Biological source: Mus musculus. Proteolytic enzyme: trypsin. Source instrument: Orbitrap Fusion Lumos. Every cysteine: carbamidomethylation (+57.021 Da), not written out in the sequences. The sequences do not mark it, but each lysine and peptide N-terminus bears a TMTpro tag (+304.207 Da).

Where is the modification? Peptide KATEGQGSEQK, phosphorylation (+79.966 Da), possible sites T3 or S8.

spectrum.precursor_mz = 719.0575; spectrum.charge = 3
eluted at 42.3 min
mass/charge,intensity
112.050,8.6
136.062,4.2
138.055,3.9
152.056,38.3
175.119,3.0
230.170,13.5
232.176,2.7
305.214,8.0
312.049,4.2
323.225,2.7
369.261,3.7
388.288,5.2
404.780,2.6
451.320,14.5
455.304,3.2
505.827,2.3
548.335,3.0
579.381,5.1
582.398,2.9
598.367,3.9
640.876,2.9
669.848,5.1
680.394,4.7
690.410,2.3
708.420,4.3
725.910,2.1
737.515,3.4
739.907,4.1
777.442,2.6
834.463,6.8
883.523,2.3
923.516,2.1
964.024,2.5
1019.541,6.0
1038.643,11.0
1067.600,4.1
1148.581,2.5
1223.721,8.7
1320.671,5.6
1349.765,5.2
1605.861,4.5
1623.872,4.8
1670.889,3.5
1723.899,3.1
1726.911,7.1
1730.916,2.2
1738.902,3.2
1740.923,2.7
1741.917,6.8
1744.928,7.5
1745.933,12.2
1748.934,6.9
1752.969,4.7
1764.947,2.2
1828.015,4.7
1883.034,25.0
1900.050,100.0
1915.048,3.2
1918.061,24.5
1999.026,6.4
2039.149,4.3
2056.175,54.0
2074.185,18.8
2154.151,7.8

The evidence from b(3)++ at 455.304, b(4) at 1038.643 and b(6) at 1223.721 fits S8 and not T3. The residue carrying it is S8: KATEGQGS[Phospho]EQK.

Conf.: secure
Assignments: 305.214 (intact tag), 369.261 (b(1)++), 404.780 (b(2)++), 451.320 (y(1)), 455.304 (b(3)++), 548.335 (b(5)++), 579.381 (y(2)), 640.876 (b(7)++), 690.410 (y(3)-H2O), 708.420 (y(3)), 737.515 (b(1)), 739.907 (b(9)-H3PO4++), 777.442 (y(4)-H3PO4), 834.463 (y(5)-H3PO4), 1019.541 (y(7)-H3PO4), 1038.643 (b(4)), 1148.581 (y(8)-H3PO4), 1223.721 (b(6)), 1320.671 (y(10)-H3PO4), 1349.765 (b(8)-H3PO4)